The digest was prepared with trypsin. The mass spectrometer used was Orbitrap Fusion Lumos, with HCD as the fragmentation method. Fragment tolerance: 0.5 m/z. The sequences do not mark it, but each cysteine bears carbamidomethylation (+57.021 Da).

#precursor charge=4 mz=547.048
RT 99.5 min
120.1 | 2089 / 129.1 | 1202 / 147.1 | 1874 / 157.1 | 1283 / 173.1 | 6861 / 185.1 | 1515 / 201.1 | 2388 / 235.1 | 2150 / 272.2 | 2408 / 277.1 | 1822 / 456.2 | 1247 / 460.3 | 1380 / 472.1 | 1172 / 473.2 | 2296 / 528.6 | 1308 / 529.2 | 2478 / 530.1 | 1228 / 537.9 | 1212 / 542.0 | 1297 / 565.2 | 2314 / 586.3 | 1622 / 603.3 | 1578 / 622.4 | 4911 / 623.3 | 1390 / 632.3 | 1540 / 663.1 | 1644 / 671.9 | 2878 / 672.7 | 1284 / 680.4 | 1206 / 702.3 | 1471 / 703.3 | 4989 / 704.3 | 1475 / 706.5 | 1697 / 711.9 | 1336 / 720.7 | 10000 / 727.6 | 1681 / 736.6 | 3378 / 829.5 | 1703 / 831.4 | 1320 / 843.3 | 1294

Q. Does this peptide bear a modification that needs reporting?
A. No reportable modification.

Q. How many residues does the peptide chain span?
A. Peptide length = 19 residues.

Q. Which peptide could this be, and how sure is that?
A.
  KTENLQEVDGEIEALLQKK (prob. 99%)

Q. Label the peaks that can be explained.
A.
147.1  y1 +K
829.5  y7
565.2  y10²⁺ +GEI
671.9  y12²⁺ +VD
736.6  y13²⁺ +E
473.2  b4
586.3  b5 +L
843.3  b7 +QE
529.2  b9²⁺ +VD
129.1  y1-H2O
456.2  b4-NH3
472.1  b8²⁺ or y8²⁺
622.4  y11²⁺ or b11²⁺

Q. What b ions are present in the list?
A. b4, b5, b7 and b9.

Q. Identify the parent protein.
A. Nuclear valosin-containing protein-like (Nvl, Q9DBY8), residues 230 to 248.